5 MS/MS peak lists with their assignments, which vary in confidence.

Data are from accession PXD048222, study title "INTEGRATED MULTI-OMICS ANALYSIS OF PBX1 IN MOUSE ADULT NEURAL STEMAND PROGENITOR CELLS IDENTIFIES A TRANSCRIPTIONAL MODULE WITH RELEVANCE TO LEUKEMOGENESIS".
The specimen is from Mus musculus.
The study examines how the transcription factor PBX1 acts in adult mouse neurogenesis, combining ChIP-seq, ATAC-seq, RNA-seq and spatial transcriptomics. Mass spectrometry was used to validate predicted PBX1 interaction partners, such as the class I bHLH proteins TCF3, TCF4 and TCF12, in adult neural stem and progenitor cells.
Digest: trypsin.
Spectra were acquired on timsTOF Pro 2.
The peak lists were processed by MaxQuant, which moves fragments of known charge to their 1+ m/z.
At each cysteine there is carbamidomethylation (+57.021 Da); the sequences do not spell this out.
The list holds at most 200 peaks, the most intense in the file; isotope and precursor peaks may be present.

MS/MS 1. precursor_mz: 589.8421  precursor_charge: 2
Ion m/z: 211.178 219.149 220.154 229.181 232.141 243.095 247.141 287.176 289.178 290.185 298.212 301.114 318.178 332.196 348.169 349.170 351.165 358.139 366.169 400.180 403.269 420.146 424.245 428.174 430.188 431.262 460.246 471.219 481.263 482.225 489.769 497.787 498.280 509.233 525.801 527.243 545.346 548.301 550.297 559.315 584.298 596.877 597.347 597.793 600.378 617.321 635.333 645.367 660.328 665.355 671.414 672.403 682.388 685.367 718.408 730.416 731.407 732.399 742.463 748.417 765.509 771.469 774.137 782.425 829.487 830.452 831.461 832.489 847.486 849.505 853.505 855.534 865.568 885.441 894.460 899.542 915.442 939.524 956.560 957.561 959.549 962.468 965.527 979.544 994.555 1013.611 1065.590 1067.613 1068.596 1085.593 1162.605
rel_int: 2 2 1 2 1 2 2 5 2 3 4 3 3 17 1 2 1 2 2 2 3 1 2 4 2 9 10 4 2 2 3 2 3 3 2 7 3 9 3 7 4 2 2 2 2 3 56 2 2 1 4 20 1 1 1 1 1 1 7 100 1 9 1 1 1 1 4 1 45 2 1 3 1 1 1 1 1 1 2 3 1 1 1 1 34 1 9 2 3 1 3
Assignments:
mz,ion
748.42,y7
635.33,y6
847.49,y8
994.56,y9
332.20,b3
548.30,y5
1065.59,y10
431.26,b4
318.18,internal AFV
403.27,a4
617.32,y6-H2O
424.25,y8^2
219.15,internal FV-CO
247.14,internal FV
718.41,b7
830.45,y8-NH3
Likeliest peptide: LAFVLSSNSLK (0.99)
Elemental formula: C54H91N13O16 | Precursor mass error: -0.9 ppm | Share of listed intensity explained: 60% | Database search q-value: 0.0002 | Residues the ladder does not order: N8-K11

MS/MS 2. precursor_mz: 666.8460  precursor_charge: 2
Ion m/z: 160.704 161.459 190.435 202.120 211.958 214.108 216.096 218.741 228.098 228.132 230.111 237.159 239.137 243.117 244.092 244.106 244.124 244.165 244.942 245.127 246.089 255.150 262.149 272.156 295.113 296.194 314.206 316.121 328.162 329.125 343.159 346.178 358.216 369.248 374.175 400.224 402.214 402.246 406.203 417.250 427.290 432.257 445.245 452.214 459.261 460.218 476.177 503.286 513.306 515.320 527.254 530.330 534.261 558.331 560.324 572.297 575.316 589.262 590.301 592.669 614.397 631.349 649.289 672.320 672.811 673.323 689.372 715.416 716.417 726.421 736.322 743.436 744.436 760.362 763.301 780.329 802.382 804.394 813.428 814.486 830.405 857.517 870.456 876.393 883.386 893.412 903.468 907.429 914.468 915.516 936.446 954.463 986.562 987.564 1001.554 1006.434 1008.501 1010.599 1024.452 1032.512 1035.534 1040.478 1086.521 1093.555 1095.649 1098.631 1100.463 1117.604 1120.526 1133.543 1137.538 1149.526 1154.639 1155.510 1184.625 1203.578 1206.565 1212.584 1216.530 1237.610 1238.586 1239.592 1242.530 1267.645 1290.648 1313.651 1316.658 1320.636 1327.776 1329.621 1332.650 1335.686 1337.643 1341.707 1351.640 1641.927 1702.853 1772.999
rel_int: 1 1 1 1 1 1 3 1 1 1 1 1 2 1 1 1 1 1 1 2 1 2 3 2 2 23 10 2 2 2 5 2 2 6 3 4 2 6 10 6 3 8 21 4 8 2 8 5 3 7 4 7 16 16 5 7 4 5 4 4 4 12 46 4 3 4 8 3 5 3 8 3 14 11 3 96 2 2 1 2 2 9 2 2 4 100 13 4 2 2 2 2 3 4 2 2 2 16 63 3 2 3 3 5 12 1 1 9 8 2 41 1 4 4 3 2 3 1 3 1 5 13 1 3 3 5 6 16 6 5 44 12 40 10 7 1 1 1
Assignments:
mz,ion
744.44,y7
631.35,y6
857.52,y8
1117.60,y10
476.18,b4
432.26,y4
589.26,b5
503.29,y5
216.10,b2
262.15,y2
726.42,y7-H2O
986.56,y9
245.13,y2-NH3
329.13,b3-H2O
830.41,b7
Likeliest peptide: SQMELLQAGLSR (0.90)
Elemental formula: C55H97N17O19S | Precursor mass error: -7.0 ppm | Share of listed intensity explained: 8% | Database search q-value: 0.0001 | Taxon: Mus musculus | Residues the ladder does not order: S1-Q2, G9-L10, S11-R12

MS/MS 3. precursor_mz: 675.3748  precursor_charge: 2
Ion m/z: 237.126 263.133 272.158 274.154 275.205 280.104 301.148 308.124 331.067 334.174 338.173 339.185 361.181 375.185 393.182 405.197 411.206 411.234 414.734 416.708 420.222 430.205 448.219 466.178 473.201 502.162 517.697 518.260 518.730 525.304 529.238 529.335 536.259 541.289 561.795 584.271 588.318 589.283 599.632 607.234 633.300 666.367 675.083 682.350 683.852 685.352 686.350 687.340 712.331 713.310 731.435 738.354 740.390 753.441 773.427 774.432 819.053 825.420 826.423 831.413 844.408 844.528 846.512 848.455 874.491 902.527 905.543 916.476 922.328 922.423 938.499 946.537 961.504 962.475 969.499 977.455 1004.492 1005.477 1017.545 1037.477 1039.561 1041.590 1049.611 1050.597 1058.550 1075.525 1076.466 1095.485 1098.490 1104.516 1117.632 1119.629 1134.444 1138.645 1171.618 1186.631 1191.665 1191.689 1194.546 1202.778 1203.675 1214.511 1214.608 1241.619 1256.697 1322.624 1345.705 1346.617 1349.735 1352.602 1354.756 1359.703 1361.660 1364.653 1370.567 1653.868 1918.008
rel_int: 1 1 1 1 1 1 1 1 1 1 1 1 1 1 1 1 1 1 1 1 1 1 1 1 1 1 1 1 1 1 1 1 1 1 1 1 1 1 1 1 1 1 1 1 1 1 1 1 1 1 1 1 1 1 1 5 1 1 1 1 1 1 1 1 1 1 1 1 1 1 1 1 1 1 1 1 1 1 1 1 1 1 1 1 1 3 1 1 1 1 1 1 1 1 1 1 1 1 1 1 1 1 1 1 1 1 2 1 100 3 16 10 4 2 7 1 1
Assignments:
mz,ion
1349.74,prec
774.43,y8
666.37,prec-H2O^2
448.22,b5
1191.67,y12
902.53,y9
301.15,b4
1049.61,y10
430.21,b5-H2O
525.30,y10^2
1017.55,b11
420.22,a5
916.48,b10
1186.63,b13-NH3
Likeliest peptide: SAAAFKPVGSTSVK (0.60)

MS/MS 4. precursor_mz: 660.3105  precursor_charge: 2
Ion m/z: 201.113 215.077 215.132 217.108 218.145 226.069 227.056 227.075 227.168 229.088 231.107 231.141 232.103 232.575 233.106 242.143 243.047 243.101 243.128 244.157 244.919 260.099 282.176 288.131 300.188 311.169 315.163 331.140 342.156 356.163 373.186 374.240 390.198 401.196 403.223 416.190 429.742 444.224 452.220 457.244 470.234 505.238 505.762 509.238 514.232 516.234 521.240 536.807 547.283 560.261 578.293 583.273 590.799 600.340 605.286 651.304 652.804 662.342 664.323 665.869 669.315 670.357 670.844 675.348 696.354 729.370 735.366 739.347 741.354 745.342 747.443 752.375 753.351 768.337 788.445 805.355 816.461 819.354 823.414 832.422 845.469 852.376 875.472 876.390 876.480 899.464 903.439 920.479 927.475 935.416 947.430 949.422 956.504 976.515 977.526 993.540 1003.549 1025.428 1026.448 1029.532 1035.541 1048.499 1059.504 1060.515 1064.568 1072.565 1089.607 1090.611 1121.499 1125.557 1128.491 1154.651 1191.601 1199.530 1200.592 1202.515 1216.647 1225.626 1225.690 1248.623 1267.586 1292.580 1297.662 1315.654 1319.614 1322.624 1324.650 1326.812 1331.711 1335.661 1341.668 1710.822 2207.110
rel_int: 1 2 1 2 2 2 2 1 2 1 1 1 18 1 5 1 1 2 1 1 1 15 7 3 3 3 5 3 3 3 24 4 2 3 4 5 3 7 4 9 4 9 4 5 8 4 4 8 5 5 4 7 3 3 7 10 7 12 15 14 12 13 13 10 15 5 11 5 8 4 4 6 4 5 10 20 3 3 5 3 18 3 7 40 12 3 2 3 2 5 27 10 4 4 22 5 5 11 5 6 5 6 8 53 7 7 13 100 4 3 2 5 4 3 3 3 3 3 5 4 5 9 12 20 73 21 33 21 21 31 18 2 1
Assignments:
mz,ion
1319.61,prec
1060.52,y9
876.39,y7
947.43,y8
373.19,b3
805.36,y6
651.30,prec-H2O^2
457.24,y3
444.22,b4
1026.45,b9
Likeliest peptide: CVLAACSTYFK (0.99)
Elemental formula: C58H90N14O17S2 | Precursor mass error: +1.1 ppm | Share of listed intensity explained: 23% | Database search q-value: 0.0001 | Taxon: Mus musculus | Residues the ladder does not order: C1-V2, C6-T8, F10-K11

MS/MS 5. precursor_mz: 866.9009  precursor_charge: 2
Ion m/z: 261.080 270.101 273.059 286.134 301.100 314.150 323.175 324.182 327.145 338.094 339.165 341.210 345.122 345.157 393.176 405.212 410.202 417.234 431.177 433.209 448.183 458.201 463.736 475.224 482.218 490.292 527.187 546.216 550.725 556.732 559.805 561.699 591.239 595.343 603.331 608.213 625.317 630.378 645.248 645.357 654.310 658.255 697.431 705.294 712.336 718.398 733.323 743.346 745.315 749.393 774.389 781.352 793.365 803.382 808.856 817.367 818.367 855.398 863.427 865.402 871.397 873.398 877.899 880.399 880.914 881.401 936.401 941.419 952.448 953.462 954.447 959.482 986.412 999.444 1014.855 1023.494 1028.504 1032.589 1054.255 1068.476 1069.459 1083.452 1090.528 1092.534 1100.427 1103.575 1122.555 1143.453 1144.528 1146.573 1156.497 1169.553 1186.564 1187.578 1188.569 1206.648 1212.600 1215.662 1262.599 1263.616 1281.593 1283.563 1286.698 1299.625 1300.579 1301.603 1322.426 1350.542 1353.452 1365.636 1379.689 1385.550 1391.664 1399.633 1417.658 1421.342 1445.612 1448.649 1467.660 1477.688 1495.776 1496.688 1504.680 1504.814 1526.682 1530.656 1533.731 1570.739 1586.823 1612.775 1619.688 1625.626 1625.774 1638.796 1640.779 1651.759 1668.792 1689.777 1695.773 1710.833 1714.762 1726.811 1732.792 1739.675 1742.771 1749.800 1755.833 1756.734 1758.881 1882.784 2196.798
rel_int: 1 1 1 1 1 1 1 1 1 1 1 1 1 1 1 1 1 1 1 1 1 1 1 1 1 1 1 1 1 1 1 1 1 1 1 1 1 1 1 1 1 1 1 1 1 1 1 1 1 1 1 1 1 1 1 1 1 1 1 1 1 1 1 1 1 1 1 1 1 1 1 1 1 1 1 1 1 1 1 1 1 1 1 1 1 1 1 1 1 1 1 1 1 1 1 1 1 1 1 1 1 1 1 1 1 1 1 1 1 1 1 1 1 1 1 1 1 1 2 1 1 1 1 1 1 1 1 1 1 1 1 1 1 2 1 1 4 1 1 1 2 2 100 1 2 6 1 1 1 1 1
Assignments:
mz,ion
1732.79,prec
1504.68,y14
952.45,y9
1300.58,y12
781.35,b7
1283.56,y12-NH3
1023.49,y10
405.21,a4
1186.56,y11
817.37,y15^2
808.86,y15-NH3^2
1122.56,y11-CH4SO
433.21,b4
286.13,b3
490.29,y4
Likeliest peptide: VEGFNYAGM[+15.9949]GNSTNKK (0.60)